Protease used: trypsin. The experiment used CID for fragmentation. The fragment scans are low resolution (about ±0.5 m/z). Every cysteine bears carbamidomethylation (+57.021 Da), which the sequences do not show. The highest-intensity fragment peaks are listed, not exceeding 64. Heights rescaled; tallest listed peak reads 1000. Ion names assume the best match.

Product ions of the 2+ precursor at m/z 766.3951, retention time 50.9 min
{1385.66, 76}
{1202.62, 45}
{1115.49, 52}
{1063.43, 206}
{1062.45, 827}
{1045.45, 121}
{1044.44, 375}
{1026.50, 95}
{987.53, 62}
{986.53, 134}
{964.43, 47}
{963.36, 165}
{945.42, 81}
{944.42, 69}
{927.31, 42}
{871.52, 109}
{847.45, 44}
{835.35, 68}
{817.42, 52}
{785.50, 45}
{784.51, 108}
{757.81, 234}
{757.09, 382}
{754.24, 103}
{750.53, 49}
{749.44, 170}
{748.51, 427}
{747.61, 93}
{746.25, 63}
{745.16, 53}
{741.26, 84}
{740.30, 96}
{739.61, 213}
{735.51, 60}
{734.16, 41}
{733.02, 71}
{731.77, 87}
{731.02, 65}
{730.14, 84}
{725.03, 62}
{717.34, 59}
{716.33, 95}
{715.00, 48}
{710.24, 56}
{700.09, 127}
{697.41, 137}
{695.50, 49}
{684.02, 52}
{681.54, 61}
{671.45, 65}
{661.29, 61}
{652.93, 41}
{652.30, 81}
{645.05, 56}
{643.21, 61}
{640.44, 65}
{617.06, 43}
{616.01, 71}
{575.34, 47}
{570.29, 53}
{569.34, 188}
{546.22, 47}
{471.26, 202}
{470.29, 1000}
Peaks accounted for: 470.29 (y4), 569.34 (y5), 640.44 (y6), 697.41 (y7), 784.51 (y8), 871.52 (y9), 986.53 (y10), 1115.49 (y11), 1202.62 (y12), 652.30 (y13(2+)), 546.22 (b5), 661.29 (b6), 835.35 (b8), 963.36 (b10), 1062.45 (b11), 1385.66 (b14), 643.21 (b6-18), 817.42 (b8-18), 945.42 (b10-18), 1044.44 (b11-18), 757.09 (parent-18(2+)), 471.26 (y4 isotope), 570.29 (y5 isotope), 785.50 (y8 isotope), 964.43 (b10 isotope), 987.53 (y10 isotope), 1045.45 (b11-18 isotope), 1063.43 (b11 isotope)
What it could be: {"LDTSEDSSGAVPLLK": "99%"}
PTMs: none